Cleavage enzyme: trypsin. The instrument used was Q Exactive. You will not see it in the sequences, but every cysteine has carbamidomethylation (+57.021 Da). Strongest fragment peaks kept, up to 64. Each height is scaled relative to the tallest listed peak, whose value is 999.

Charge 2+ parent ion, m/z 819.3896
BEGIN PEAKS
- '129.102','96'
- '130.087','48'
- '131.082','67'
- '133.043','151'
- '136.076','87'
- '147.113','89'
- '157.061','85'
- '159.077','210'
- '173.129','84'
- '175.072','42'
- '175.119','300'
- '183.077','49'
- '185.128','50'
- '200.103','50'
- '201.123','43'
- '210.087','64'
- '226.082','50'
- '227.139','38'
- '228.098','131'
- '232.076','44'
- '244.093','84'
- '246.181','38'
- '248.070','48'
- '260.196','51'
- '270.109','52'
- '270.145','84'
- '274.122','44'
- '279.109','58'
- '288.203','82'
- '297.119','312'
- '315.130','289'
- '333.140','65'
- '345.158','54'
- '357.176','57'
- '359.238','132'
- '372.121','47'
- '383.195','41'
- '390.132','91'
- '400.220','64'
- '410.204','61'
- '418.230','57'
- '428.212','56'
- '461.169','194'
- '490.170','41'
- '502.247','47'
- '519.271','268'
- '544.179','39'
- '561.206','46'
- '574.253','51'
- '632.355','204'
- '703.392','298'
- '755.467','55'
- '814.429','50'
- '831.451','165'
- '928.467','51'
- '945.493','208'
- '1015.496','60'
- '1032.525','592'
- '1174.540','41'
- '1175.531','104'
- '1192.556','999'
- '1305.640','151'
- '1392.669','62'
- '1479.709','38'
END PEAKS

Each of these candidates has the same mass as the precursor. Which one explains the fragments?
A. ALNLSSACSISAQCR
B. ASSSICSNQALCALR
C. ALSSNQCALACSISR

B, that is, ASSSICSNQALCALR.

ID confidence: very high
Peak assignments: 131.082 = a2, 133.043 = imm. C(cam), 157.061 = internal SS-H2O, 159.077 = b2, 173.129 = internal SI-CO, 175.072 = internal SS, 175.119 = y1, 185.128 = internal AL, 200.103 = internal QA, 201.123 = internal SI, 228.098 = b3-H2O, 232.076 = internal CA, 248.070 = internal CS, 274.122 = internal IC, 288.203 = y2, 315.130 = b4-H2O, 333.140 = b4, 345.158 = internal ALC, 359.238 = y3, 428.212 = b5-H2O, 490.170 = internal CSNQ, 502.247 = y4-NH3, 519.271 = y4, 632.355 = y5, 703.392 = y6, 814.429 = y7-NH3, 831.451 = y7, 928.467 = y8-NH3, 945.493 = y8, 1015.496 = y9-NH3, 1032.525 = y9, 1174.540 = y10-H2O, 1175.531 = y10-NH3, 1192.556 = y10, 1305.640 = y11, 1392.669 = y12, 1479.709 = y13